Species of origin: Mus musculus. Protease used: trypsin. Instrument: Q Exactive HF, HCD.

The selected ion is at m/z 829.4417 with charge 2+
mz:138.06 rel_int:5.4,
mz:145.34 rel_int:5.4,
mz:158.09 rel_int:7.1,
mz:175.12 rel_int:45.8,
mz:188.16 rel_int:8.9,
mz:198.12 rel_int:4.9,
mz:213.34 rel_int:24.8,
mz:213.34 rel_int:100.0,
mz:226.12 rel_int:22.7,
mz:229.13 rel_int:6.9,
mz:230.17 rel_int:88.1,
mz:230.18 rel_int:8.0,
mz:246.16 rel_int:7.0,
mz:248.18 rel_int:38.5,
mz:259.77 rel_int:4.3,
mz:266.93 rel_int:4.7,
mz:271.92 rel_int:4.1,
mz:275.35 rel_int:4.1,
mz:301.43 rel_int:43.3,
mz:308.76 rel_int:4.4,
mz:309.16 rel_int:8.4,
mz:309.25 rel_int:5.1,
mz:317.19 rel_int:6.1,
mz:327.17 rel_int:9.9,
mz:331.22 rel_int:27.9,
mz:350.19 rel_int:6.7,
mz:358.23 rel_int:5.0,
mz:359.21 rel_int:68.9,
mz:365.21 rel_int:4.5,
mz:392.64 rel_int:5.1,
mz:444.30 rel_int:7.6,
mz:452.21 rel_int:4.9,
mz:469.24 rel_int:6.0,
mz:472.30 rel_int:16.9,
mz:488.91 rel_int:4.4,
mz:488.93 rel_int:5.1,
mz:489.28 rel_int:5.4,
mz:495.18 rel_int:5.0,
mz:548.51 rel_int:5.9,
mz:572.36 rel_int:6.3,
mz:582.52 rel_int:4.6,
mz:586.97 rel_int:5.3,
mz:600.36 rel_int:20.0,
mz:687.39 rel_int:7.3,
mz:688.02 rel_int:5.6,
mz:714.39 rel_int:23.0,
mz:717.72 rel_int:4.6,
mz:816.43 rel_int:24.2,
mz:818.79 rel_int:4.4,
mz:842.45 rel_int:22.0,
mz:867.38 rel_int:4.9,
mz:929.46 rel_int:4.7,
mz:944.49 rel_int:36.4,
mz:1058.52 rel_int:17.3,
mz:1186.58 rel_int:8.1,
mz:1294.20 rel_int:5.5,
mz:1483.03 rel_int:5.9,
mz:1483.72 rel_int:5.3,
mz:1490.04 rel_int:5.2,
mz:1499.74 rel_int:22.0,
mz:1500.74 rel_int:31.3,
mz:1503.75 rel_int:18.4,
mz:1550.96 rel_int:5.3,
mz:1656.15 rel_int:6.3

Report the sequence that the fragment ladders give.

The precursor at m/z 829.4417 with charge 2+ has a neutral mass of 1656.869 Da.

y series | from C-terminus | start H2O + H+ (19.018):
y1 175.12: +156.10 = R
y2 246.16: +71.04 = A
y3 317.19: +71.03 = A
y5 489.28: +172.09 = a gap consistent with A + T
y7 714.39: +225.11 = a gap consistent with P + Q
y8 842.45: +128.06 = Q
y10 1058.52: +216.07 = a gap consistent with D + T, or E + S
y11 1186.58: +128.06 = Q
From the final y ion to the full peptide (MH+): 471.30 = a gap consistent with E + L/I, after taking off the terminal +229.16

b ladder, read from the N-terminal end, beginning with a proton (1.007):
b1 359.21: +358.20 = a mass that would fit E, after taking off the terminal +229.16
b2 472.30: +113.09 = L/I
b3 600.36: +128.06 = Q
b4 687.39: +87.03 = S
b5 816.43: +129.04 = E
b6 944.49: +128.06 = Q

From these steps alone: {358.20}LQSEQ{225.11}{172.09}AAR. Each L may be isoleucine.

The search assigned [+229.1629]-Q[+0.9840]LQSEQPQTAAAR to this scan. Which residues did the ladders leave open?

The gap of 358.20 is [+229.1629]-Q[+0.9840], calculated 358.206.
The gap of 225.11 is PQ, calculated 225.111.
The gap of 172.09 is TA, calculated 172.085.
The whole peptide comes to 1656.863 Da, against 1656.869 measured.

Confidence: 99%
Annotated peaks: 175.12: y1, 246.16: y2, 317.19: y3, 489.28: y5, 714.39: y7, 842.45: y8, 1058.52: y10, 1186.58: y11, 359.21: b1, 472.30: b2, 600.36: b3, 687.39: b4, 816.43: b5, 944.49: b6, 158.09: y1-NH3, 229.13: y2-NH3, 331.22: a1, 444.30: a2, 572.36: a3, 309.16: int PQT-H2O, 327.17: int PQT, 469.24: int PQTAA, 230.17: tag ion